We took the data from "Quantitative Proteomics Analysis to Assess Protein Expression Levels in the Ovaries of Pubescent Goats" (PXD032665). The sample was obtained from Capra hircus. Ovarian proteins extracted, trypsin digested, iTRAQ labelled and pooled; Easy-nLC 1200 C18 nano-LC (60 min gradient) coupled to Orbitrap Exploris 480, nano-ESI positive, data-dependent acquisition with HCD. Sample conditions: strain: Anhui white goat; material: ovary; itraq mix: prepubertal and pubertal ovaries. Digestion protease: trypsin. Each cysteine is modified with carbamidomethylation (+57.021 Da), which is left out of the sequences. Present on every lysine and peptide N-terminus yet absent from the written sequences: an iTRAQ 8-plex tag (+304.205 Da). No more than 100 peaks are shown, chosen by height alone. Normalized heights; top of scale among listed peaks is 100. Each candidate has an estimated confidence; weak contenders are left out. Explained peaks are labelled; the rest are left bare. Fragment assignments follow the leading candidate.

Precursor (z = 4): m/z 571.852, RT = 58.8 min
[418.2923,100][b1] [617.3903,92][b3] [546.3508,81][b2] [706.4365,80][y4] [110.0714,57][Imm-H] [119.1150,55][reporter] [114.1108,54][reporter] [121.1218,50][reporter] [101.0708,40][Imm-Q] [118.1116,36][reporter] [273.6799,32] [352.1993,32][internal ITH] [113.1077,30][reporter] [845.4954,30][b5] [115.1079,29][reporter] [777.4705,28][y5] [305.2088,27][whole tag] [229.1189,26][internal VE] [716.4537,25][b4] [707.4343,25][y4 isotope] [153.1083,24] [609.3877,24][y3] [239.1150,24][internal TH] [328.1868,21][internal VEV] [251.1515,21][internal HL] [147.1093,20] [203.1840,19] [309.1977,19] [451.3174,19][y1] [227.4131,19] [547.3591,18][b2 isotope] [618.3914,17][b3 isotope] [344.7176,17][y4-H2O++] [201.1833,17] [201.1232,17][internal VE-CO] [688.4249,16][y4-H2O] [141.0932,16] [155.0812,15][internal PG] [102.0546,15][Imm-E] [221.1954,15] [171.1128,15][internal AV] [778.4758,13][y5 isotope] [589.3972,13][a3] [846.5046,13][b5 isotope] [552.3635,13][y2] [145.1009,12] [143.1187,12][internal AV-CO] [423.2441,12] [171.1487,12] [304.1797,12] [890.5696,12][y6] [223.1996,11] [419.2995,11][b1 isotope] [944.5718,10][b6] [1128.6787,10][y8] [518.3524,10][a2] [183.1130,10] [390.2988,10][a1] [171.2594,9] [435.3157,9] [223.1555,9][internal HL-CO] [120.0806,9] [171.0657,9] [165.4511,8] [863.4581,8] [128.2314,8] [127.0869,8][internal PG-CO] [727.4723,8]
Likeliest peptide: LQAVEVVITHLAPGTK
Assignment confidence: 99%
Calculated monoisotopic mass: 2283.3776 Da; Intensity explained: 80%; Protein: Calcium regulated heat stable protein 1 (CARHSP1, A0A8C2R3V5); Protein positions: 161-176; Neutral mass: 2283.379 Da; Order taken from the database: V7-I8, T9-H10